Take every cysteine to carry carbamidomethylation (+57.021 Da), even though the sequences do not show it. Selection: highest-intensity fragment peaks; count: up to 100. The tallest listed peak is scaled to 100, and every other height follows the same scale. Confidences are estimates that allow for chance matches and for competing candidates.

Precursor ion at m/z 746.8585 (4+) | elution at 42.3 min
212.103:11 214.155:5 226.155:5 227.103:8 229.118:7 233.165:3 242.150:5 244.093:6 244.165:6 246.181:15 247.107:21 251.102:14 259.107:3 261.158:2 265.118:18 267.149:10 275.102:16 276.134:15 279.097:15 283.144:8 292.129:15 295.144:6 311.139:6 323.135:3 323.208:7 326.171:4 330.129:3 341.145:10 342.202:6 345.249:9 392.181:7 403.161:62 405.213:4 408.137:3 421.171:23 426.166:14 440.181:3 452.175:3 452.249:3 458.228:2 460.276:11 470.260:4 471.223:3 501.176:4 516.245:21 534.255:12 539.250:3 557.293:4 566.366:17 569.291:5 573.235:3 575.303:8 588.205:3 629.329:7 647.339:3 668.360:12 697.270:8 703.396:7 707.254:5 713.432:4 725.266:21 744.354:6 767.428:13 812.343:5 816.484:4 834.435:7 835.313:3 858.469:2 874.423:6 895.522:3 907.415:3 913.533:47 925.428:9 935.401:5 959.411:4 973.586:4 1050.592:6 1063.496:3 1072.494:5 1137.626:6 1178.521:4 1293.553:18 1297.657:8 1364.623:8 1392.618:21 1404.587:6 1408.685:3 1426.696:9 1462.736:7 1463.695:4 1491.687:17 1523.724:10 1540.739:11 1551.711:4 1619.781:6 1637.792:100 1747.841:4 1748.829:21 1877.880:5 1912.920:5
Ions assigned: 246.181 y2 | 345.249 y3 | 460.276 y4 | 575.303 y5 | 703.396 y6 | 816.484 y7 | 913.533 y8 | 1050.592 y9 | 1137.626 y10 | 1297.657 y11 | 1426.696 y12 | 1540.739 y13 | 1637.792 y14 | 1912.920 y16 | 421.171 b3 | 534.255 b4 | 647.339 b5 | 925.428 b7 | 1072.494 b8 | 557.293 y5-H2O | 895.522 y8-H2O | 1408.685 y12-H2O | 1523.724 y13-NH3 | 1619.781 y14-H2O | 1747.841 y15-H2O | 1748.829 y15-NH3 | 874.423 y15-H2O²⁺ | 275.102 b2-H2O | 403.161 b3-H2O | 516.245 b4-H2O | 629.329 b5-H2O | 744.354 b6-H2O | 907.415 b7-H2O | 265.118 a2 | 212.103 internal PN | 214.155 internal QI-CO | 229.118 internal ID | 242.150 internal QI | 244.093 internal NE | 251.102 internal DY-CO | 267.149 internal FF-CO | 276.134 internal FQ | 279.097 internal DY | 283.144 internal YF-CO | 292.129 internal YQ | 295.144 internal FF | 311.139 internal YF | 323.135 internal PNE-H2O | 330.129 internal DDV | 341.145 internal PNE | 342.202 internal IID | 392.181 internal IDY | 405.213 internal YQI | 426.166 internal DYF | 470.260 internal QIID | 501.176 internal PNEC | 539.250 internal IDYF | 569.291 internal PLKDD | 573.235 internal DYFF | 588.205 internal PNECS | 668.360 internal PLKDDV | 725.266 internal PNECSH
ID: EYQIIDYFFQPNECSHPLKDDVVK (prob. 99%)
Modifications: only the fixed ones
Elemental formula: C136H198N32O42S
Matched intensity: 74%
Bond coverage: 18 of 23
From protein: Small ribosomal subunit protein uS5 (PF3D7_1447000, Q8IL02)
Position in protein: 71-94
Taxon: Plasmodium falciparum
Observed mass: 2983.405 Da

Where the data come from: Material from Plasmodium falciparum 3D7 was analysed. Experimental condition: strain: 3D7; genotype: PfMed31 HA-tagged; treatment: bait: PfMed31-HA. Digestion protease: trypsin. Measurements were performed with Q Exactive as the instrument.